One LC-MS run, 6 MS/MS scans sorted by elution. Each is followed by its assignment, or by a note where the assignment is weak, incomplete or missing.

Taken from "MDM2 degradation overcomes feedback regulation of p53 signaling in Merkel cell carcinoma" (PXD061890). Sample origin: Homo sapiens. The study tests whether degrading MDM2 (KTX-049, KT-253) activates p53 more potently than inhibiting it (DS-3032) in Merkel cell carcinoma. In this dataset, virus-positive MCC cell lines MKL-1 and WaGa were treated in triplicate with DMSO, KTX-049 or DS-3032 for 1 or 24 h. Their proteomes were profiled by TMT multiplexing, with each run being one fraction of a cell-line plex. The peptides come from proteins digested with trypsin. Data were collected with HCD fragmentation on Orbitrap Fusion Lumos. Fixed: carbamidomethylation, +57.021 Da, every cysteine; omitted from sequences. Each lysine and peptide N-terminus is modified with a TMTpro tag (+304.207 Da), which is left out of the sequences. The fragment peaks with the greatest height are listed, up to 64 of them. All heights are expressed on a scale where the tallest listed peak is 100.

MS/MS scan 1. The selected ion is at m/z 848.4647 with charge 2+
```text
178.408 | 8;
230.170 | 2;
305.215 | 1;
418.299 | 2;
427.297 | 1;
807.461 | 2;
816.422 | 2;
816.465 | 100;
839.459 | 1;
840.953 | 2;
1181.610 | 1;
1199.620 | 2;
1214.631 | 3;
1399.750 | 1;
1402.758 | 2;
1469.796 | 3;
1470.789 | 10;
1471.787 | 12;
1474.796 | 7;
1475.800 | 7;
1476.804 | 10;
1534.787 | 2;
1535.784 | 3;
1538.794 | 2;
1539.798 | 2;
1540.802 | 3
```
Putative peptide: no reliable match
Measured neutral mass: 1694.915 Da

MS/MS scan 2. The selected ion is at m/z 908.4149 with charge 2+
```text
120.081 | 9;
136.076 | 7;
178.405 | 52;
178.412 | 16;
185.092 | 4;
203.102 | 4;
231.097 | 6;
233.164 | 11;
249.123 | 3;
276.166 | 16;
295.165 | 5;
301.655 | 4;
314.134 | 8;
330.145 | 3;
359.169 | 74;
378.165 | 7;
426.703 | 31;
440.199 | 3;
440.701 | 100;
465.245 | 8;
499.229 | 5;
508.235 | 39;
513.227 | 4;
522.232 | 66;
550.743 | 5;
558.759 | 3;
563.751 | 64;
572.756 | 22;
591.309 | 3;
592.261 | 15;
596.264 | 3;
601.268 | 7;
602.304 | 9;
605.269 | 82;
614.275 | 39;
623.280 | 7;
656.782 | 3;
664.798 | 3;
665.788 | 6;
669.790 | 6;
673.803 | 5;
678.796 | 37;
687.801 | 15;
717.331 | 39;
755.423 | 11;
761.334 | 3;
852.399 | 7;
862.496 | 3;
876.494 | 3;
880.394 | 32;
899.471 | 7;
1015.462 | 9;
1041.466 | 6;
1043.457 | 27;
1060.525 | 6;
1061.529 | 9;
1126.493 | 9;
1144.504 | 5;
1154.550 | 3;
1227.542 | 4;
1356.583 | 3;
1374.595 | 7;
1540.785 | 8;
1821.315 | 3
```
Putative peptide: CHDYYTTEFLY
Match confidence: almost certain
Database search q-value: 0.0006
Measured neutral mass: 1814.815 Da
Specificity: one end was not made by the enzyme
Peak assignments:
- 120.081: Imm-F
- 136.076: Imm-Y
- 185.092: internal-TT-H2O
- 203.102: internal-TT
- 231.097: internal-TE
- 295.165: y2
- 378.165: internal-TEF
- 465.245: b1
- 513.227: b5-H2O 2+
- 522.232: b5 2+
- 563.751: b6-H2O 2+
- 572.756: b6 2+
- 602.304: b2
- 614.275: b7-H2O 2+
- 623.280: b7 2+
- 678.796: b8-H2O 2+
- 687.801: b8 2+
- 717.331: b3
- 761.334: b9 2+
- 852.399: a4
- 880.394: b4
- 1015.462: a5
- 1043.457: b5
- 1126.493: b6-H2O
- 1144.504: b6
- 1227.542: b7-H2O
- 1356.583: b8-H2O
- 1374.595: b8

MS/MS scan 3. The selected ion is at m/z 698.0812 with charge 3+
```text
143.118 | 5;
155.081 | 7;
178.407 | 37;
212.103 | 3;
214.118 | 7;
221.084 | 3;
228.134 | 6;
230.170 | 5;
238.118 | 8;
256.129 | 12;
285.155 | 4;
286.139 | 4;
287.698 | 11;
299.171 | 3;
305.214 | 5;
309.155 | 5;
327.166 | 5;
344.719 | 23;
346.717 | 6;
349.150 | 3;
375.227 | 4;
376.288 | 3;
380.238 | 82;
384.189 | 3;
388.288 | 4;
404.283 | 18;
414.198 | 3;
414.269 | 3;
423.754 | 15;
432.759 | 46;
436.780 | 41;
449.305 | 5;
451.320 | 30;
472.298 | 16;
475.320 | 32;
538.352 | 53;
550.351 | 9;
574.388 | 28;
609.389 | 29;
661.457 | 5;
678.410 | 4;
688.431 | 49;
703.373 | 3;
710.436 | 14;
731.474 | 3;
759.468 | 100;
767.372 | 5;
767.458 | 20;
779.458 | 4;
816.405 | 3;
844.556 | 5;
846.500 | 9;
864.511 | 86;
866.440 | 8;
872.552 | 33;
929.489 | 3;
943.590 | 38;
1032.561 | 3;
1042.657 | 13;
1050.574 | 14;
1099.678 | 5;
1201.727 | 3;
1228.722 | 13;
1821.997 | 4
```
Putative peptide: VAVNALAVGEPGTASK
Match confidence: almost certain
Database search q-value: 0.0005
Measured neutral mass: 2091.222 Da
Peak assignments:
- 155.081: internal-PG
- 214.118: internal-VN
- 228.134: internal-AVG
- 238.118: internal-PGT-H2O
- 256.129: internal-PGT
- 285.155: internal-AVN
- 286.139: internal-VGE
- 299.171: internal-NAL
- 305.214: tag ion
- 327.166: internal-PGTA
- 346.717: y4-H2O 2+
- 375.227: y5-H2O 2+
- 376.288: a1
- 404.283: b1
- 414.198: internal-PGTAS
- 423.754: y6-H2O 2+
- 432.759: y6 2+
- 451.320: y1
- 475.320: b2
- 538.352: y2
- 574.388: b3
- 609.389: y3
- 688.431: b4
- 710.436: y4
- 731.474: a5
- 759.468: b5
- 767.458: y5
- 844.556: a6
- 846.500: y6-H2O
- 864.511: y6
- 872.552: b6
- 943.590: b7
- 1032.561: y8-H2O
- 1042.657: b8
- 1050.574: y8
- 1099.678: b9
- 1228.722: b10

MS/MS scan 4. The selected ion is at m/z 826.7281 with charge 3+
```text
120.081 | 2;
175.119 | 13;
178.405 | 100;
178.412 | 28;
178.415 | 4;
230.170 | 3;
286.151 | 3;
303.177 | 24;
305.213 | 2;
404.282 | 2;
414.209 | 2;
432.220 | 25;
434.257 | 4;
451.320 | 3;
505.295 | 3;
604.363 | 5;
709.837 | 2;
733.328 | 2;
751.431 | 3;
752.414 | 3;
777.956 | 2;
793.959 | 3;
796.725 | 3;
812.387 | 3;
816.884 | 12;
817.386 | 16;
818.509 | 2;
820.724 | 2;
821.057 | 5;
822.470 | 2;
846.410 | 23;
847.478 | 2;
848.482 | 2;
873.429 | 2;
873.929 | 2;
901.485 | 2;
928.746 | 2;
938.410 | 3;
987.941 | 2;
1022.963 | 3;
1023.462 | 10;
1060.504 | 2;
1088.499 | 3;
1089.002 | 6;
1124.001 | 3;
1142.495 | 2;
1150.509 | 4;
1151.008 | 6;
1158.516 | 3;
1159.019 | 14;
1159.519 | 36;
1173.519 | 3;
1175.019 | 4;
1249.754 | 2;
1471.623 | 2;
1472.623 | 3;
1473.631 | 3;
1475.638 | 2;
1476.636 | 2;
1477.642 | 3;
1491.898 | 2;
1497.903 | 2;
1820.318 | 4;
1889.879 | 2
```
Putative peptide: EAVFATCGQQVDIWDEQR + a sodium ion in place of a proton (+21.982 Da) (site open)
Match confidence: highly likely
Measured neutral mass: 2477.162 Da
Peak assignments:
- 120.081: Imm-F
- 175.119: y1
- 286.151: y2-NH3
- 303.177: y2
- 305.213: tag ion
- 414.209: y3-H2O
- 432.220: y3
- 434.257: b1
- 505.295: b2
- 604.363: b3
- 733.328: y5
- 751.431: b4
- 820.724: parent-H2O 3+
- 821.057: parent-NH3 3+
- 822.470: b5
- 846.410: y6
- 1022.963: y17 2+

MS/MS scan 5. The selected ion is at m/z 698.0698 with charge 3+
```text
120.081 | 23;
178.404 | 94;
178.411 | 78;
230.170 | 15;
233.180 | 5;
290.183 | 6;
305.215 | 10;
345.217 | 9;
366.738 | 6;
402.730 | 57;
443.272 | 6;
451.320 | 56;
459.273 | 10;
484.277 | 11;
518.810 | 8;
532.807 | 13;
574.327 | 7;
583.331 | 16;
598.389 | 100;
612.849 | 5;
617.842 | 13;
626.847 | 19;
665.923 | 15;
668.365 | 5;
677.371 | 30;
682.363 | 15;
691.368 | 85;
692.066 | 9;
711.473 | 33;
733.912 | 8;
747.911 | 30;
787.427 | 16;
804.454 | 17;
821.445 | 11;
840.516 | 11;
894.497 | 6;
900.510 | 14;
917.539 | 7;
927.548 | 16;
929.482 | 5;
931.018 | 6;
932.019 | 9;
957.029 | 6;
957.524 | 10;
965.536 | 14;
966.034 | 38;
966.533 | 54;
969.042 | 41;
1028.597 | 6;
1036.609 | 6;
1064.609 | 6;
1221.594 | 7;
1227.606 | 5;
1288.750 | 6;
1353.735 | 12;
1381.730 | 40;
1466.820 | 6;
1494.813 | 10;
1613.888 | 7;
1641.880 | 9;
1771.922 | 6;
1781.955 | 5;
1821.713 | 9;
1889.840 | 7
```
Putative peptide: IRDDLFTSEIFK
Match confidence: almost certain
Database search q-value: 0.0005
Measured neutral mass: 2091.188 Da
Specificity: one end was not made by the enzyme
Peak assignments:
- 120.081: Imm-F
- 305.215: tag ion
- 345.217: b3 2+
- 402.730: b4 2+
- 451.320: y1
- 459.273: b5 2+
- 532.807: b6 2+
- 574.327: b7-H2O 2+
- 583.331: b7 2+
- 598.389: y2
- 617.842: b8-H2O 2+
- 626.847: b8 2+
- 682.363: b9-H2O 2+
- 691.368: b9 2+
- 692.066: parent-H2O 3+
- 711.473: y3
- 747.911: b10 2+
- 787.427: b4-NH3
- 804.454: b4
- 821.445: b11 2+
- 840.516: y4
- 900.510: b5-NH3
- 917.539: b5
- 927.548: y5
- 1028.597: y6
- 1036.609: a6
- 1064.609: b6
- 1288.750: y8
- 1353.735: a9
- 1381.730: b9
- 1466.820: a10
- 1494.813: b10
- 1613.888: a11
- 1641.880: b11

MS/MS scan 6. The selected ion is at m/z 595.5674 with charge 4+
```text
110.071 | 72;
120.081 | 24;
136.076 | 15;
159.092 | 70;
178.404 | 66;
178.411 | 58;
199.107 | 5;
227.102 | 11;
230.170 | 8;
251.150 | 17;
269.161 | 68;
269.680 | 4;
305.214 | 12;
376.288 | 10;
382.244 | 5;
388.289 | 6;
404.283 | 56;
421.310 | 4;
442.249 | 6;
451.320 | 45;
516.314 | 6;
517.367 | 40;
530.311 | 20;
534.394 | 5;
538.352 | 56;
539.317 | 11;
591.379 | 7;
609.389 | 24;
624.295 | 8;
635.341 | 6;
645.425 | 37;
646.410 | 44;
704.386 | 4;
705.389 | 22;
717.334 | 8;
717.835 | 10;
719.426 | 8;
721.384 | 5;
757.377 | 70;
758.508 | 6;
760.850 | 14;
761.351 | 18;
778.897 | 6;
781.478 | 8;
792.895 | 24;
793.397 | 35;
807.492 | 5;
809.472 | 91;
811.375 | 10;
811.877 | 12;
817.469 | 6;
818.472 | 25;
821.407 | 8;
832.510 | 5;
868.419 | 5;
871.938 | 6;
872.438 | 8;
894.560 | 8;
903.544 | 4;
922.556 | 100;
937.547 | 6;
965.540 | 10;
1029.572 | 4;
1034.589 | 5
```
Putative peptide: VLQLTSWDEDAWASK plus a sodium ion in place of a proton (+21.982 Da), site not determined
Match confidence: highly likely
Measured neutral mass: 2378.240 Da
Peak assignments:
- 159.092: Imm-W
- 269.680: y2 2+
- 305.214: tag ion
- 376.288: a1
- 404.283: b1
- 451.320: y1
- 517.367: b2
- 538.352: y2
- 591.379: y3-H2O
- 609.389: y3
- 624.295: y8 2+
- 645.425: b3
- 717.334: y9 2+
- 717.835: y9 2+ 13C
- 758.508: b4
- 760.850: y10 2+
- 761.351: y10 2+ 13C
- 811.375: y11 2+
- 811.877: y11 2+ 13C